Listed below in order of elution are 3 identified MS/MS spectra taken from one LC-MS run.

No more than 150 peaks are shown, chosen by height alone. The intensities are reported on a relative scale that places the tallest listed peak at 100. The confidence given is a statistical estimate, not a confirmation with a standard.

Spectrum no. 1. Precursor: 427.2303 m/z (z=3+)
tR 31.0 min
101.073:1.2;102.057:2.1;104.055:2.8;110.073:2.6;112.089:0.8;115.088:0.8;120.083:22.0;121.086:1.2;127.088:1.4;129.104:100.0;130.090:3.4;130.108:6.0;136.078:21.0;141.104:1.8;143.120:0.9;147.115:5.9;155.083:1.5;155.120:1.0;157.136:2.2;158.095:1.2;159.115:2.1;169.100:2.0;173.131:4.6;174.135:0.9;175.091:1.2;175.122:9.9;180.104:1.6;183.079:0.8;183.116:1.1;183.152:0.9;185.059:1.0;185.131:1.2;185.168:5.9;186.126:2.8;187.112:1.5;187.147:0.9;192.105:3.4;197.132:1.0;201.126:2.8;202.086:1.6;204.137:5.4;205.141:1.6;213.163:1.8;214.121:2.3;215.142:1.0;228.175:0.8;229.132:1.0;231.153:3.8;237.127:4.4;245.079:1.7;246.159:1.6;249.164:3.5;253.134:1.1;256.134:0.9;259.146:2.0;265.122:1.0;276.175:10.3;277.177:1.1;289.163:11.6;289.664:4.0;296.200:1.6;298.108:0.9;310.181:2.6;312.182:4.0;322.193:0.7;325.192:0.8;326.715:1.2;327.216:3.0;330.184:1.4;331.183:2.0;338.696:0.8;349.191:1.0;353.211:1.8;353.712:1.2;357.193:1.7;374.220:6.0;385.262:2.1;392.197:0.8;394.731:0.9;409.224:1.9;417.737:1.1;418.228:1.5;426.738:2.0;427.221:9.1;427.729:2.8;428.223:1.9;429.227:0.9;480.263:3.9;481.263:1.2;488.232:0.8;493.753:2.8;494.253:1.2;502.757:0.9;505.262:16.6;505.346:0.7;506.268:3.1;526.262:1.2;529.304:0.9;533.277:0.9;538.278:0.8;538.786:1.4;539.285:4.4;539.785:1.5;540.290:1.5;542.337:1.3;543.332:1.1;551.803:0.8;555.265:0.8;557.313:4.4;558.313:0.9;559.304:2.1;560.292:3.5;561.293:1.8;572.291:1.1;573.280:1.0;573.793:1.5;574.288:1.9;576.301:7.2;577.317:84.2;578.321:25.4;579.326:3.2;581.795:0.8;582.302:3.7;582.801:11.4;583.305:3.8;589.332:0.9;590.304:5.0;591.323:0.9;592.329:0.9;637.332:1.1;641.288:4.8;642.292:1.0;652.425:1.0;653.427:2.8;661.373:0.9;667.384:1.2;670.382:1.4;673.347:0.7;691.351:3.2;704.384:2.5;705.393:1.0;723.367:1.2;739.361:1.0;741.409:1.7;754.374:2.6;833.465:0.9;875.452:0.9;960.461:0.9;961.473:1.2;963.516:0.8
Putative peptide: VKGSANFAMQAR (near certain)
Precursor mass error: +14.7 ppm
What each peak is:
immonium Q 101.07
immonium M 104.06
immonium R-17 112.09
immonium F 120.08
immonium F 13C 121.09
y1-17 158.10
y1 175.12
b2 228.18
y2-17 229.13
y2 246.16
y4^2 253.13
y3-17 357.19
y3 374.22
y4-17 488.23
y4 505.26
y4 13C 506.27
b6 557.31
b6 13C 558.31
y5 576.30
y11-18^2 581.80
b7 704.38
b7 13C 705.39
y6 723.37

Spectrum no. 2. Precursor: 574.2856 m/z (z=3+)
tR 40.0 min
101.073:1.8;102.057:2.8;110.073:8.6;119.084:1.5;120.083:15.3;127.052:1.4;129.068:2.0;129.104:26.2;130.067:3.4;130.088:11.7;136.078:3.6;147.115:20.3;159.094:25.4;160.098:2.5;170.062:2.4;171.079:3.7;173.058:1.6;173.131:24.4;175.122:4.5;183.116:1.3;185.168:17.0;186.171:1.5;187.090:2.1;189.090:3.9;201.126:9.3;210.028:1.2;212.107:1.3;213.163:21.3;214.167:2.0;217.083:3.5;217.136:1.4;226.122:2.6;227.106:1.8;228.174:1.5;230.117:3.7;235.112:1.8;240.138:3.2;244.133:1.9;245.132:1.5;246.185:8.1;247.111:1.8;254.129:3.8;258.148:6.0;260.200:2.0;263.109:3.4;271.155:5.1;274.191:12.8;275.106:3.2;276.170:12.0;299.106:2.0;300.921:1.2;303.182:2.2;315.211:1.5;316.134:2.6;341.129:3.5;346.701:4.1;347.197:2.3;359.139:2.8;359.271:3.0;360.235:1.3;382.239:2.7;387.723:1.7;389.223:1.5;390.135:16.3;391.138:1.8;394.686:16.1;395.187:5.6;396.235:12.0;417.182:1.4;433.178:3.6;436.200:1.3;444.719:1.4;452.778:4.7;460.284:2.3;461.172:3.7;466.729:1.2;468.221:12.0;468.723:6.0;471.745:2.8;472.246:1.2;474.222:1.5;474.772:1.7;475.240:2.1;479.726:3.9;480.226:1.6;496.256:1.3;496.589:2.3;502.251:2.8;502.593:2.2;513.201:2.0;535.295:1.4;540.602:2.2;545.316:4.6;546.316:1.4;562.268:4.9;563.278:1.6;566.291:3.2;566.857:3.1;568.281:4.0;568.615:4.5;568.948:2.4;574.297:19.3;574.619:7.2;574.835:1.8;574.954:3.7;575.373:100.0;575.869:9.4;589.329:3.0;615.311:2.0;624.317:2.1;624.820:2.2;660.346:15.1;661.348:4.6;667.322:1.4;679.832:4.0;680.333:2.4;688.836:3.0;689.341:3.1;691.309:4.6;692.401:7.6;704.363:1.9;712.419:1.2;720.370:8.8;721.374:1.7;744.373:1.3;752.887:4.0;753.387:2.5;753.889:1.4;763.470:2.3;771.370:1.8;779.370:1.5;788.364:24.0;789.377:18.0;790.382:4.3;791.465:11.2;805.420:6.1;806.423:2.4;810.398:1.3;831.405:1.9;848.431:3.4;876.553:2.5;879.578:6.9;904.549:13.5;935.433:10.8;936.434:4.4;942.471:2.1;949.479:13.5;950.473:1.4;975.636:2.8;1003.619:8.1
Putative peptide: TDKEGTFHTEWLEK (near certain)
Precursor mass error: +14.3 ppm
What each peak is:
immonium E 102.06
immonium H 110.07
immonium F 120.08
y1-18 129.10
y2-17^2 130.07
y1-17 130.09
y1 147.12
immonium W 159.09
immonium W 13C 160.10
a2 189.09
b2 217.08
y2-18 258.15
int TEW 417.18
y7^2 471.75
y7^2 13C 472.25
b4 474.22
y13^3 540.60
parent-18^3 568.28
parent-18^3 13C 568.62
parent-18^3 13C2 568.95
y10-18^2 615.31
y10^2 624.32
y10^2 13C 624.82
y11-18^2 679.83
y11-18^2 13C 680.33
y11^2 688.84
y11^2 13C 689.34
y5 704.36
y12-17^2 744.37
y12^2 752.89
y12^2 13C 753.39
y12^2 13C2 753.89
b7 779.37
y6 805.42
y6 13C 806.42
y13^2 810.40
y7 942.47
Likely interfering peptide: IVFPEGNDTR/2 at m/z 574.30, with y1 175.12, b2 213.16, y2 276.17, b3 360.24, y5 562.27, y6 691.31, y7 788.36, y8 935.43

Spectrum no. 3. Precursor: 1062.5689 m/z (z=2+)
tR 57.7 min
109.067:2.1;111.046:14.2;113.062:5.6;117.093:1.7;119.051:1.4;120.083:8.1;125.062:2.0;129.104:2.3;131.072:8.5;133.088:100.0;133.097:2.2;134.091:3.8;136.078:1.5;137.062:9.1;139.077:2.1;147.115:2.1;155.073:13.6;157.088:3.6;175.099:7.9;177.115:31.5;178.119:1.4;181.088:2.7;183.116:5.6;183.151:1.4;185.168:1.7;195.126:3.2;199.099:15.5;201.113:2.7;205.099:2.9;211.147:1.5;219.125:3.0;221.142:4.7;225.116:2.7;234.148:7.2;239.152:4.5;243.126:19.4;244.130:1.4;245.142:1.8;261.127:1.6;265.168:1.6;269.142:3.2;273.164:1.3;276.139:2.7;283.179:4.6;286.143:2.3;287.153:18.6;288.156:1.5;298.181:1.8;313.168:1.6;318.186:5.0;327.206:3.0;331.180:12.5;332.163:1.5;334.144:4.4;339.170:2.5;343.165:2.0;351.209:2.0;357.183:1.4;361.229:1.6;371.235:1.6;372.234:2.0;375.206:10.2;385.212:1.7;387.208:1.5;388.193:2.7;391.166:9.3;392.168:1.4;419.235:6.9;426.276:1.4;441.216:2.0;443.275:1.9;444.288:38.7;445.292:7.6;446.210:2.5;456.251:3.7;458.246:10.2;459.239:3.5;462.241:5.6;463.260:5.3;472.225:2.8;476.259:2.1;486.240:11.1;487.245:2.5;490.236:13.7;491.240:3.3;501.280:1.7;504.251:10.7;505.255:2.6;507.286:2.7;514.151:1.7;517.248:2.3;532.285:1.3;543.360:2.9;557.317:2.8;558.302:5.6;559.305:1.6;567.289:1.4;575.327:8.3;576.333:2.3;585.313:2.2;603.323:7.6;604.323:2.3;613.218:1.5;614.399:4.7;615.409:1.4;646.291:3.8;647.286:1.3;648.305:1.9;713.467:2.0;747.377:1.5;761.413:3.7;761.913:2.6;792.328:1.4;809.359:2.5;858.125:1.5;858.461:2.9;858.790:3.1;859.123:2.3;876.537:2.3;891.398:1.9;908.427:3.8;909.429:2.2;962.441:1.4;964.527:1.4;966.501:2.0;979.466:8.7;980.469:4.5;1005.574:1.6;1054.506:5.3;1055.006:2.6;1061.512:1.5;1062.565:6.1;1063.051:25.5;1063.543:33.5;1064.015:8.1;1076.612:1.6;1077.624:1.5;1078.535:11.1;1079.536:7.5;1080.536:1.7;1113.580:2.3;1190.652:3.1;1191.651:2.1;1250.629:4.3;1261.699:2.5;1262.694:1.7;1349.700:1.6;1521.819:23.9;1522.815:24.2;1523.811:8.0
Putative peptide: IGFADVPYANAEYVAVPISK (near certain)
Precursor mass error: +13.8 ppm
What each peak is:
immonium F 120.08
y1-18 129.10
immonium Y 136.08
y1 147.12
y2 234.15
int GFA 276.14
int ADV 286.14
int PIS 298.18
b3 318.19
int FAD 334.14
int GFAD 391.17
int GFAD 13C 392.17
y4-18 426.28
y4 444.29
y4 13C 445.29
int PYAN 446.21
a5 476.26
b5-18 486.24
b5-18 13C 487.25
b5 504.25
b5 13C 505.26
int PYANA 517.25
y5 543.36
a6 575.33
a6 13C 576.33
b6-18 585.31
b6 603.32
b6 13C 604.32
y6 614.40
int PYANAE 646.29
y7 713.47
y14^2 761.41
y14^2 13C 761.91
y8 876.54
y9 1005.57
parent^2 1062.57
y10 1076.61
y10 13C 1077.62
y11 1190.65
y11 13C 1191.65
y12 1261.70
y12 13C 1262.69
y14 1521.82
y14 13C 1522.82
y14 13C2 1523.81

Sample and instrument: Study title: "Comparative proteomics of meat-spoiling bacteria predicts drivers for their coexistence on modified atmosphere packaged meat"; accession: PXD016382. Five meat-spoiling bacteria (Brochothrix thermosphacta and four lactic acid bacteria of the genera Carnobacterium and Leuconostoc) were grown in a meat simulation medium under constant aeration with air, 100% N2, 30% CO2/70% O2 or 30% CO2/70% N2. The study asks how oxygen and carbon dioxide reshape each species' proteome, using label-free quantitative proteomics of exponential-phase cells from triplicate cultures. The sample: material: bacterial cells; medium: meat simulation medium; time: exponential growth phase. For digestion, trypsin was used. Instrument used: Q Exactive HF-X. Fragmentation used: HCD.